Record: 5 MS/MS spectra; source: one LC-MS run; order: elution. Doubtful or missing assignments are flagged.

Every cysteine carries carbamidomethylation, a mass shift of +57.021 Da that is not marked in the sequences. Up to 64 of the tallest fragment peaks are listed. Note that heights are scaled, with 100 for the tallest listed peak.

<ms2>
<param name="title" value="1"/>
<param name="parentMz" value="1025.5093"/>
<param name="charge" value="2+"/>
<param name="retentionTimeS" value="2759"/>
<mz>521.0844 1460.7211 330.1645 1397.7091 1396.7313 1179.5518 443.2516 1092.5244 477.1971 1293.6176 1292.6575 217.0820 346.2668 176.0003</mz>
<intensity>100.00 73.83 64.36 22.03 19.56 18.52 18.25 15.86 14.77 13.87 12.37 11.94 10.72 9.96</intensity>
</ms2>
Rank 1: TDILM(+15.99)PALSPTM(+15.99)EEGTLAK, 90%
Mods: oxidation on M5 and oxidation on M12; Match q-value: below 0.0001; Species: Caulobacter vibrioides; Residues whose order the peaks leave open: T1-D2, P6-A7, P10-K19
Identified fragments:
217.0820 b2
330.1645 b3
443.2516 b4
1092.5244 y10
1179.5518 y11
1292.6575 y12
1396.7313 y14-CH4SO
1460.7211 y14

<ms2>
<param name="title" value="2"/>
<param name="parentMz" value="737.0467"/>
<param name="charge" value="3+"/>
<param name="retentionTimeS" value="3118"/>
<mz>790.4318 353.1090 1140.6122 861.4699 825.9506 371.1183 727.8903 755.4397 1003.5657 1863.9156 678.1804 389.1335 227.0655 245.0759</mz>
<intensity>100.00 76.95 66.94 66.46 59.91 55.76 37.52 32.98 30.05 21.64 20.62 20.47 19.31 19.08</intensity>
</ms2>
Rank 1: EDGSVAAPTAGLHFTPQLLER, 90%
Mods: none; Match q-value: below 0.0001; Species: Caulobacter vibrioides; Residues whose order the peaks leave open: E1-D2, G3-S4, P8-L12, F14-T15, P16-R21
Identified fragments:
227.0655 b2-H2O
245.0759 b2
371.1183 b4-H2O
389.1335 b4
755.4397 y6
790.4318 y14++
825.9506 y15++
861.4699 y16++
1003.5657 y8
1140.6122 y9

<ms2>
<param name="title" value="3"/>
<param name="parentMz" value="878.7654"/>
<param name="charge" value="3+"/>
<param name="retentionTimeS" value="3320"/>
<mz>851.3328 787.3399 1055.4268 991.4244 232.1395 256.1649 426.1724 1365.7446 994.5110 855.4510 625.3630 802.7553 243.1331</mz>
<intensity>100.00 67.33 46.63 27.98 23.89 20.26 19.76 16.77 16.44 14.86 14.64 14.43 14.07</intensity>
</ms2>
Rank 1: AAIAAAGVPVKDVSDLTGFPEM(+15.99)MDGR, 30%; alternatively AAIAAAGVPVKDVSDLTGFPEMM(+15.99)DGR, 25%
The doubt is over which residue is modified.
Identified fragments for the first candidate:
232.1395 y2
256.1649 b3
426.1724 y7++
625.3630 b8
787.3399 y7-CH4SO
851.3328 y7
991.4244 y9-CH4SO
1055.4268 y9
1365.7446 b15

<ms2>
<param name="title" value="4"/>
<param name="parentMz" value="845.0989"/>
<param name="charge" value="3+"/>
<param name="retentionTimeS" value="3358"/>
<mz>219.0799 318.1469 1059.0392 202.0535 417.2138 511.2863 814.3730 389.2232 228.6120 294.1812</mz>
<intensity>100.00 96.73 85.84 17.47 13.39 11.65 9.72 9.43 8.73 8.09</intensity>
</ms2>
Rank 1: AM(+15.99)VVPGSGLVKEQAEEEGLDAIFK, 60%
Identified fragments:
219.0799 b2
294.1812 y2
318.1469 b3
389.2232 a4
417.2138 b4
511.2863 internal-PGSGLV
1059.0392 y20++

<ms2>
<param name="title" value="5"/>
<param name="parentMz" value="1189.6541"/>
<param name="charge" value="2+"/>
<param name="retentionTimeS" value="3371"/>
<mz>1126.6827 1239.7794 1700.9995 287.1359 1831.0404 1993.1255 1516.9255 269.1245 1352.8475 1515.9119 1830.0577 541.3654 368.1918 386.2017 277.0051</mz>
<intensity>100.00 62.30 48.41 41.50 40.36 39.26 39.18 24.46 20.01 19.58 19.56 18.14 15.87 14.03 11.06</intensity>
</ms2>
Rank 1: ANTVYEGQYLLGTSIARPLIAK, 90%
Mods: none; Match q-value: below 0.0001; Species: Caulobacter vibrioides; Residues whose order the peaks leave open: A1-T3, G7-Q8, G12-R17, P18-K22
Identified fragments:
269.1245 b3-H2O
287.1359 b3
368.1918 b4-H2O
386.2017 b4
541.3654 y5
1126.6827 y11
1239.7794 y12
1352.8475 y13
1515.9119 y14
1700.9995 y16
1830.0577 y17
1993.1255 y18

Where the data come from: Organism(s): Caulobacter vibrioides. Sample conditions: strain: NA1000 derivative; material: cells; extract: anti-FLAG co-immunoprecipitation after formaldehyde crosslinking. Proteins were subjected to digestion with trypsin. Run on Q Exactive Plus, fragmented with HCD.